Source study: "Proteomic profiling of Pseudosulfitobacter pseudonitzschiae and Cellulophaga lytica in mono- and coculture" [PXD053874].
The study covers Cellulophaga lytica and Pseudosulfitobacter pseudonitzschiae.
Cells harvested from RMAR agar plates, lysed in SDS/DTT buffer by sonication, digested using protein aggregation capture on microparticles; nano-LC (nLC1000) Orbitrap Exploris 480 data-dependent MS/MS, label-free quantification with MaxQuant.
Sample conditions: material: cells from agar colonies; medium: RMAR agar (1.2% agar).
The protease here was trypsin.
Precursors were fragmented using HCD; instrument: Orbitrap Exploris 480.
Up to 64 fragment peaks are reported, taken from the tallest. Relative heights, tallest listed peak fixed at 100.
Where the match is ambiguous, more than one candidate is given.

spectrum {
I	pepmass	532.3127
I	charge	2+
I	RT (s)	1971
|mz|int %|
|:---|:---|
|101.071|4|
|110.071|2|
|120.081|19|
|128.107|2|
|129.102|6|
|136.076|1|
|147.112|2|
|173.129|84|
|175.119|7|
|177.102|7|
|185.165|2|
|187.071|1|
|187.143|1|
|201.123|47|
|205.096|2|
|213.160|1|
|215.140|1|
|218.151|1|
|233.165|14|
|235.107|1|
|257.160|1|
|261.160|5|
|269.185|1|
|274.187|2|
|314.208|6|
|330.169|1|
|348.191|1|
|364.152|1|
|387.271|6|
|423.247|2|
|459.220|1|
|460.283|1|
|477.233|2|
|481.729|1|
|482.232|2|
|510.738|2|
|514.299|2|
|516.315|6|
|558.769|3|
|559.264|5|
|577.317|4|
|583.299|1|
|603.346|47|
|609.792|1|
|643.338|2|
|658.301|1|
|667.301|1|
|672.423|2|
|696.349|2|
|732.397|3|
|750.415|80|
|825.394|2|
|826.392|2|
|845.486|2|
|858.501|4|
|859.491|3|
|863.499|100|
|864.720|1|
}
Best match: TVIFSEIVR
Probability correct: 99%
Other contenders: none found
Modifications: none
Molecular formula: C49H82N12O14
Intensity explained: 85%
Protein match: Type III restriction protein res subunit (Celly_2794, F0RB34)
Species: Cellulophaga lytica
Order not fixed by the main ion series: T1-V2
Fragment matches:
  175.119 y1
  274.187 y2
  387.271 y3
  516.315 y4
  603.346 y5
  750.415 y6
  863.499 y7
  201.123 b2
  314.208 b3
  257.160 y2-NH3
  845.486 y7-H2O
  423.247 y7-H2O++
  173.129 a2
  185.165 internal-VI-CO
  213.160 internal-VI
  233.165 internal-IF-CO
  235.107 internal-FS
  261.160 internal-IF
  348.191 internal-IFS
  364.152 internal-FSE
  477.233 internal-IFSE
  120.081 F immonium